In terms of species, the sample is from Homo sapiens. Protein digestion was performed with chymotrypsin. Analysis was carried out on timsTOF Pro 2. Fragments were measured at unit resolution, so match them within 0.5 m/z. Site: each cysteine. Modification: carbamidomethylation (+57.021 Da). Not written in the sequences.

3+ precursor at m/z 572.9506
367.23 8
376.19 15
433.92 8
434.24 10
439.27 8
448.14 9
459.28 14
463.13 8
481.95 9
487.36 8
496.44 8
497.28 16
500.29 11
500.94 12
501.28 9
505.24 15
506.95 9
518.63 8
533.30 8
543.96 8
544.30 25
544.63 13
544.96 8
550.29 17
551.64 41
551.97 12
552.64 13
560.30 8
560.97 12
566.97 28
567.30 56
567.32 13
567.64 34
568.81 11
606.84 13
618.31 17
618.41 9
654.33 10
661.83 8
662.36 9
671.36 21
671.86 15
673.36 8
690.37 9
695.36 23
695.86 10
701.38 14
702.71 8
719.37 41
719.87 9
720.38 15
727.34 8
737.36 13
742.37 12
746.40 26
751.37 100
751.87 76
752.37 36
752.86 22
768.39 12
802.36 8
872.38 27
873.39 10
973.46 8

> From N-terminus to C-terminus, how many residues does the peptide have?
The peptide is 14 residues long.

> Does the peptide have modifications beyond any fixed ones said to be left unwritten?
Yes, the peptide is modified: oxidation on M9.

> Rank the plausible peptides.
- SKCEIKVAM[Oxidation]SKEQY	good

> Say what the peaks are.
367.23 -> y9+++ | 376.19 -> b3+ | 439.27 -> y3+ | 487.36 -> b4-H2O+ | 505.24 -> b4+ | 550.29 -> y9++ or y4-NH3+ | 567.30 -> y4+ | 606.84 -> y10++ | 618.31 -> b5+ | 654.33 -> y5+ | 671.36 -> y11++ | 746.40 -> b6+ | 751.37 -> y12++ | 768.39 -> b13++ | 872.38 -> y7+ | 873.39 -> y7+ iso1

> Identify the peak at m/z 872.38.
Identity of m/z 872.38: y7+ - the last 7 residues (AMSKEQY), charge 1+.